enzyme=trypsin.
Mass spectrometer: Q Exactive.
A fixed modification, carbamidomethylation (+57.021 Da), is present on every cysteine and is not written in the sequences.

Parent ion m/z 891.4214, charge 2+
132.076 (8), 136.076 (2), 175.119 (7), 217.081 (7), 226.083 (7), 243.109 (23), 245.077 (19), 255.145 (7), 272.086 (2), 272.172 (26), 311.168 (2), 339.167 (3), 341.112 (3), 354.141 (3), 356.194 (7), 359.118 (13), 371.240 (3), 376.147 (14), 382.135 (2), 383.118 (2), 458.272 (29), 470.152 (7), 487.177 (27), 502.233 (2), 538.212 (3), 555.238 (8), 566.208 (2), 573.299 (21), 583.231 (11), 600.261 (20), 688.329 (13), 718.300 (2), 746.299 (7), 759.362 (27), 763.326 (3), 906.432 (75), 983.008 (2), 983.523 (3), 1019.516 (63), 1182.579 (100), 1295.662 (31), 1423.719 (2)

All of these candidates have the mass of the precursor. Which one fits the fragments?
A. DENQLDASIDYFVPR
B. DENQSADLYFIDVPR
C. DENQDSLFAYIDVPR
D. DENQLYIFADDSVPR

DENQLYIFADDSVPR, listed as D.

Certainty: 99%
Interpreted peaks:
- 175.119: y1
- 272.172: y2
- 371.240: y3
- 458.272: y4
- 573.299: y5
- 688.329: y6
- 759.362: y7
- 906.432: y8
- 1019.516: y9
- 1182.579: y10
- 1295.662: y11
- 1423.719: y12
- 245.077: b2
- 359.118: b3
- 487.177: b4
- 600.261: b5
- 763.326: b6
- 255.145: y2-17
- 341.112: b3-18
- 470.152: b4-17
- 583.231: b5-17
- 746.299: b6-17
- 217.081: a2
- 243.109: int NQ
- 356.194: int NQL
- 136.076: imm(Y)